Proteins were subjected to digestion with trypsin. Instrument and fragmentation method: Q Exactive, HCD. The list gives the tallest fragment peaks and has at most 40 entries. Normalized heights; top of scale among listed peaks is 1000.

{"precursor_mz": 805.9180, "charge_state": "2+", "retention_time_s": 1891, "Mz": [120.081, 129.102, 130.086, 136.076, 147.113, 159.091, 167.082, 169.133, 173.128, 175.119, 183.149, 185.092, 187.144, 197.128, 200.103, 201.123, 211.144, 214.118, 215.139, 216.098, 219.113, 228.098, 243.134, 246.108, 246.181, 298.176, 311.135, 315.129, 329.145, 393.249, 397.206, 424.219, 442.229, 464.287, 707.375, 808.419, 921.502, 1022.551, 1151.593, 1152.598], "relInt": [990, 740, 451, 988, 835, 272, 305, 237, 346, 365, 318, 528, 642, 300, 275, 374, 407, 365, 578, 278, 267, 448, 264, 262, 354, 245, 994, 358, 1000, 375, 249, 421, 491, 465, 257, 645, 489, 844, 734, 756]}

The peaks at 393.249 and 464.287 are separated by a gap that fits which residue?
They sit 71.038 apart, and that matches alanine (A) (residue mass 71.037).

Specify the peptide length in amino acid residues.
Length: 15 residues.

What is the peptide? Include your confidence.
SGTTLETLTNEAFVK
Match confidence: 99%
Runners-up: none

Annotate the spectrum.
120.081 = imm. F; 129.102 = y1-H2O; 130.086 = y1-NH3; 147.113 = y1; 187.144 = int(TL-CO); 197.128 = int(TL-H2O); 215.139 = int(TL); 216.098 = int(TN); 219.113 = int(AF); 228.098 = b3-H2O; 243.134 = int(LE); 246.108 = b3; 246.181 = y2; 315.129 = int(NEA); 329.145 = b4-H2O; 393.249 = y3; 442.229 = b5-H2O; 464.287 = y4; 707.375 = y6; 808.419 = y7; 921.502 = y8; 1022.551 = y9; 1151.593 = y10; 1152.598 = y10 iso1

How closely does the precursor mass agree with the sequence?
The error is +0.9 ppm, given a calculated m/z of 805.9172.